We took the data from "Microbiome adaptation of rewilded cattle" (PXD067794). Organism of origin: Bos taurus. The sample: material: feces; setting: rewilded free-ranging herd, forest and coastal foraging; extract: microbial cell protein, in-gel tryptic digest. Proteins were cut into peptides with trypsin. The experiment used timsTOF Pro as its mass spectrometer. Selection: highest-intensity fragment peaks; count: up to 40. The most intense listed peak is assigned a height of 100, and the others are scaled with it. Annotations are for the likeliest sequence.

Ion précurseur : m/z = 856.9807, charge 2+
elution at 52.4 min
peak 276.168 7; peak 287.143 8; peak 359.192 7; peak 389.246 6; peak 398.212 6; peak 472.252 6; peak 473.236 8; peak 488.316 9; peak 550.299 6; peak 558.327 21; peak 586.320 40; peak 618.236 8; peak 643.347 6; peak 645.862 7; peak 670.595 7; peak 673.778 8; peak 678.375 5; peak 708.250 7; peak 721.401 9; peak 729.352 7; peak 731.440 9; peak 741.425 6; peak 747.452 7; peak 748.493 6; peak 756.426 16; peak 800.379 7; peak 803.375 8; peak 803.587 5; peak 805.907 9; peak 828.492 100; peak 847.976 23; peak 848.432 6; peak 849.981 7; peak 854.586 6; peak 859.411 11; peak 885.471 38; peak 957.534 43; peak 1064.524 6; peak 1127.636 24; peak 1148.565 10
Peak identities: y2 +TR at 276.168 | y3 +I at 389.246 | y4 +V at 488.316 | y7 +GSV at 731.440 | y8 +P at 828.492 | y9 +E at 957.534 | y11 +GL at 1127.636 | y15^2 at 721.401 | b4 at 359.192 | b6 +GG at 473.236 | b7 +I at 586.320 | b8 +G at 643.347 | b9 +L at 756.426 | b10 +E at 885.471 | a7 at 558.327 | parent-H2O^2 at 847.976
Top hit: IGTSGGIGLEPGSVVITR, 99%
Calculated mass: 1711.9468 Da
Source protein: Uridine phosphorylase (UPP1, F1N0Y0)
Protein positions: 329-346
Stretches of unproven order: I1-T3, G12-V14, T17-R18